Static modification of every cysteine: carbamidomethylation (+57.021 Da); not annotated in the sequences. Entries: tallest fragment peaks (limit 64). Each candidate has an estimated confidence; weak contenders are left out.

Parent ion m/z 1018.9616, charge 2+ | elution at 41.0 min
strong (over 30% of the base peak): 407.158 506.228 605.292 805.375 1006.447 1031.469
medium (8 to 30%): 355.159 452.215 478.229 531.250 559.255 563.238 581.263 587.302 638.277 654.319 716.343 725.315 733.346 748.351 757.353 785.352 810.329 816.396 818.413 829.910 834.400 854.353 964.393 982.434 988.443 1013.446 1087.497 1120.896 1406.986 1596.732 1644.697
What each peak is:
- internal EGPA, 355.16
- b4, 407.16
- internal PEGPA, 452.22
- a5, 478.23
- b5, 506.23
- b6, 605.29
- b7, 733.35
- y7, 748.35
- y8, 805.38
- b8-H2O, 816.40
- b8, 834.40
- b10-H2O, 988.44
- b10, 1006.45
- y10-H2O, 1013.45
- y10, 1031.47
Sequences that fit: {"SDGFVVQTGDPEGPAEGFID": "high, 90%"}
Modified residues: none; Elemental formula: C89H129N21O34; Calculated mass: 2035.9011 Da; Precursor error: +3.7 ppm; Matched intensity: 58%; Bonds covered: 8 of 19; Neutral mass: 2035.909 Da; Specificity: one end was not made by the enzyme; Residues whose order the peaks leave open: S1-F4, G9-D10, P11-E12, P14-D20

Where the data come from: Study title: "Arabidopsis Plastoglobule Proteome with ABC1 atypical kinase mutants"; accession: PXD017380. Species of origin: Arabidopsis thaliana. Experimental condition: strain: Col-0; time: 2.5 weeks growth; medium: soil, 16 hour photoperiod. Proteins were proteolysed with trypsin. The experiment used Q Exactive as its mass spectrometer.